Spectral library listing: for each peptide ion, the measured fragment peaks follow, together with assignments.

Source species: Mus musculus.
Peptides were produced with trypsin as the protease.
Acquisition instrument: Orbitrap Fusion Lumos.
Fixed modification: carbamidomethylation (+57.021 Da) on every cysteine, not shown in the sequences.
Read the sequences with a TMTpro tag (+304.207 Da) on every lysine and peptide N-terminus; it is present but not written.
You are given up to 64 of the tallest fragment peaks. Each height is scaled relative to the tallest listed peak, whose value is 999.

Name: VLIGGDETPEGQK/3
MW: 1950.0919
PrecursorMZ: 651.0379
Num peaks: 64
110.071 66
120.081 48
136.076 102
158.092 28 internal-GQ-CO
167.081 29
173.055 28 internal-GD
175.119 48
185.092 34
186.087 32 internal-GQ
199.107 309 internal-TP
213.087 58
227.102 243 internal-PE
230.077 112 internal-GGD
230.170 225
232.177 47
245.076 109 internal-DE
281.679 42 y2-NH3^2
284.124 117 internal-PEG
301.151 50
305.214 254 intact tag
323.225 52
331.193 40
333.209 49
343.161 46 internal-IGGD
359.028 88
359.119 36 internal-GGDE
376.288 199 a1
388.288 128
404.283 716 b1
412.183 54 internal-PEGQ
451.320 809 y1
489.372 48 a2
517.367 999 b2
538.351 32
561.368 46 y2-H2O
562.352 86 y2-NH3
564.403 41
579.378 142 y2
602.456 73 a3
619.373 84 y3-NH3
630.451 650 b3
636.400 733 y3
666.345 66
687.472 243 b4
690.373 36
691.376 60
744.493 137 b5
747.429 109 y4-H2O
765.442 287 y4
775.425 63
804.460 41
844.483 67 y5-H2O
859.520 541 b6
862.495 772 y5
903.528 32
960.567 77 a7
987.488 36
988.562 322 b7
1045.586 39
1061.614 78 a8
1071.599 57 b8-H2O
1089.610 119 b8
1097.540 53
1794.984 45
Certainty: confident

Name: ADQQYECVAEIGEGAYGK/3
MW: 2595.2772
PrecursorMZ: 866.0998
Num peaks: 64
110.071 409
136.075 503 imm(Y)
175.118 127
212.103 86
221.103 73
226.118 231
230.170 355
232.111 72
244.092 103 internal-GEG
251.149 84
267.108 83
274.187 213
283.140 105
305.214 336 intact tag
318.685 71
323.224 87
348.256 77 a1
351.690 113
355.161 439
362.134 140
374.201 240
376.251 104 b1
388.287 90
396.202 91
418.299 88
419.238 78
420.241 711
451.319 537 y1
464.225 136
491.278 236 b2
492.219 113
508.341 500 y2
520.253 105
522.356 213
605.302 135
619.336 177 b3
631.336 257
636.400 254
653.357 73
664.831 110
671.404 395 y3
674.378 186
702.373 565
735.371 154
735.467 148
742.442 71 y4
747.394 999 b4
768.367 125
799.462 143 y5
816.903 92
837.441 277
848.392 76
849.371 123
882.463 103 a5
910.457 551 b5
965.577 117
985.525 265 y7
1039.501 526 b6
1108.520 378
1113.635 97
1128.641 128
1199.528 227 b7
1219.589 229
1355.646 371
Certainty: confident

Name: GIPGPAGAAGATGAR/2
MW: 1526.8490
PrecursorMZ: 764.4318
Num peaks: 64
155.081 46 internal-PG
158.092 40 y1-NH3
173.149 49
175.118 123 y1
181.588 29
212.103 31
226.118 39 internal-GPA
230.170 121
246.155 27 y2
283.140 57 internal-GPAG
303.177 29 y3
305.214 124 intact tag
323.171 53 internal-PGPA
334.241 49 a1
354.177 39
362.235 688 b1
380.192 85 internal-PGPAG
387.199 41 y4-NH3
388.287 28
397.219 59
404.224 37 y4
423.235 35
425.213 58 internal-PAGAAG
433.271 35
447.324 311 a2
451.229 155 internal-PGPAGA
451.319 109
475.319 307 b2
494.272 49
522.266 85
532.283 30 y6
579.288 54
603.318 58 y7
622.330 40
629.394 65 b4
650.325 34
674.358 43 y8
731.379 99 y9
733.362 39
737.517 28
738.522 29
746.435 28
790.500 30
802.417 43 y10
899.466 63 y11
939.460 29 y12-NH3
956.489 70 y12
978.527 29
993.508 53
1035.530 27 y13-H2O
1036.515 113 y13-NH3
1053.541 824 y13
1054.958 29
1166.625 50 y14
1177.696 27
1223.651 38
1280.660 35
1298.690 97
1353.705 30
1354.726 28
1355.712 102
1367.717 226
1370.728 214
1372.734 999
Certainty: confident

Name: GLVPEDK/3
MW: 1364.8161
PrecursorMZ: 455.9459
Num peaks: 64
110.071 39
120.081 667
136.076 42
175.119 75
199.107 176
227.102 84
230.170 173
232.177 37
246.165 34
248.193 26
255.145 28
305.214 325 intact tag
323.225 30
342.129 40 internal-PED
342.177 33
348.256 170
359.204 147
362.236 424 b1
388.288 100
406.262 146
408.259 78
433.273 37
434.257 427
436.254 333
447.325 291 a2
451.320 999 y1
453.281 52
474.317 45
475.320 818 b2
488.245 39
505.275 237
505.330 82
534.802 28
546.393 110 a3
550.388 323
553.330 103
566.346 309 y2
568.289 78
574.297 29
574.388 320 b3
581.325 205
588.404 37
592.307 70
596.284 269
651.308 75
655.321 164
665.305 216
665.410 51
677.378 56 y3-H2O
681.428 28
683.315 446
695.389 262 y3
787.362 53
792.441 137 y4
815.356 43
822.449 59
918.449 25
920.452 28
933.462 27
935.470 58
937.475 70
955.513 46
977.569 85
1092.596 115
Certainty: confident